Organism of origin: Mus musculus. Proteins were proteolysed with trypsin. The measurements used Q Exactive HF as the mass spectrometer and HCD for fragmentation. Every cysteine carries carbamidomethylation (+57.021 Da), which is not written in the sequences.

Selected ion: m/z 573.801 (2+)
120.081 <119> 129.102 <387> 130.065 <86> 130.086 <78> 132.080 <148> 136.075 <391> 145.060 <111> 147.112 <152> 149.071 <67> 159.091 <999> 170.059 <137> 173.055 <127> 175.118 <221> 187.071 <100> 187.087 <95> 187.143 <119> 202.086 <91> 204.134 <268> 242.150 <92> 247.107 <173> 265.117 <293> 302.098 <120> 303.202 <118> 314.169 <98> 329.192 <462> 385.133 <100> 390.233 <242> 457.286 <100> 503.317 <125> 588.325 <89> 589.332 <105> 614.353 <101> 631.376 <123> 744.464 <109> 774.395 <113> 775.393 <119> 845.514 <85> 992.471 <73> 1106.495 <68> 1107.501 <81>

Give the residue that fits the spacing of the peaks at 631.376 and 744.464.
Spacing 113.088 -> leucine or isoleucine (L/I), residue mass 113.084.

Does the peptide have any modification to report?
Yes, it has deamidation on N1.

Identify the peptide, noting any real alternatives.
N[Deamidated]GETLQISVGK 0.98

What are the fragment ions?
  129.102 y1-H2O
  204.134 y2
  390.233 y4
  147.112 y1
  173.055 b2
  503.317 y5
  631.376 y6
  302.098 b3
  303.202 y3
  145.060 a2
  744.464 y7
  614.353 y6-NH3
  385.133 b4-H2O
  845.514 y8
  130.086 y1-NH3

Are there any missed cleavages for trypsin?
The peptide contains none.

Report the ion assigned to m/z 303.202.
It is y3 at m/z 303.202: the last 3 residues (VGK), charge 1+.

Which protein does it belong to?
Thioredoxin-related transmembrane protein 4 (Tmx4, Q8C0L0), residues 76 to 86.